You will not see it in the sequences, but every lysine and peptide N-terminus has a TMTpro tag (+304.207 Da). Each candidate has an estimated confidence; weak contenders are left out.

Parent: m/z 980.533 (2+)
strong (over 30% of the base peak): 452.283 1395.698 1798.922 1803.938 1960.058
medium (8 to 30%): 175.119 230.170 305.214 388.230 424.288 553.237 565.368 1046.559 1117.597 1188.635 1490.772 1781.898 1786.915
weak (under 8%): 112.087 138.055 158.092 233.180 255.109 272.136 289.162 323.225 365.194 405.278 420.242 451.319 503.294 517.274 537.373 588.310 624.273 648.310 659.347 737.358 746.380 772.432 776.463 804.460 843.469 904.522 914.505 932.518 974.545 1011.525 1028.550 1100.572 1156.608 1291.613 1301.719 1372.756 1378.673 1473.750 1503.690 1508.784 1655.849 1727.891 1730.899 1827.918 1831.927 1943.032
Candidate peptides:
  FLE[Dehydrated]QQNAALAAEVNR 0.90
Modifications: dehydration on E3
Explained intensity: 58%
Backbone bonds with an ion: 13 of 14
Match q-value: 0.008
Organism: Homo sapiens
Precursor neutral mass: 1959.051 Da
Explained peaks:
175.12  y1 +R
289.16  y2 +N
388.23  y3 +V
517.27  y4 +E
588.31  y5 +A
659.35  y6 +A
772.43  y7 +L
843.47  y8 +A
914.51  y9 +A
1028.55  y10 +N
1156.61  y11 +Q
1395.70  y13 +E[Dehydrated]Q
1508.78  y14 +L
452.28  b1 +F
565.37  b2 +L
804.46  b4 +E[Dehydrated]Q
932.52  b5 +Q
1046.56  b6 +N
1117.60  b7 +A
1188.64  b8 +A
1301.72  b9 +L
1372.76  b10 +A
158.09  y1-NH3
272.14  y2-NH3
1011.53  y10-NH3
1378.67  y13-NH3
1490.77  y14-H2O
746.38  y14-NH3++
1100.57  b7-NH3
424.29  a1
537.37  a2
776.46  a4
904.52  a5
1960.06  precursor
112.09  imm. R-NH3
305.21  tag ion

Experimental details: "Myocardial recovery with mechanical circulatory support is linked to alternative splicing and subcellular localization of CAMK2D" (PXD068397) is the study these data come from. Sampled organism(s): Homo sapiens. Digestion enzyme: trypsin. Recorded on Q Exactive HF-X. Note that fragments of known charge are reported as if singly charged.